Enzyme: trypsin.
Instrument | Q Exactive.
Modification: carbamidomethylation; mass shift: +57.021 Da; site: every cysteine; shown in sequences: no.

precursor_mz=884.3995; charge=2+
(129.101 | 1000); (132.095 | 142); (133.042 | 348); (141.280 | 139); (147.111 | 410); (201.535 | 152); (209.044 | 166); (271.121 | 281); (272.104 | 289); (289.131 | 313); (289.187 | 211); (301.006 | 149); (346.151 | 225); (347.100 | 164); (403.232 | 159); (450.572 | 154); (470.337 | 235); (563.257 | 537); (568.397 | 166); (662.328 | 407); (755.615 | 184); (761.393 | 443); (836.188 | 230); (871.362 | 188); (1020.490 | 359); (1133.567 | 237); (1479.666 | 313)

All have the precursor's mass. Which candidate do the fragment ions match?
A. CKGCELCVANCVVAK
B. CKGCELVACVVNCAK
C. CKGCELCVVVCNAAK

Answer: C

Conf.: very high
Annotated peaks:
129.10,y1-H2O
133.04,a1
147.11,y1
271.12,b2-H2O
272.10,b2-NH3
289.13,b2
289.19,y3
346.15,b3
347.10,GCE internal
403.23,y4
563.26,y5
662.33,y6
761.39,y7
1020.49,y9
1133.57,y10
1479.67,y13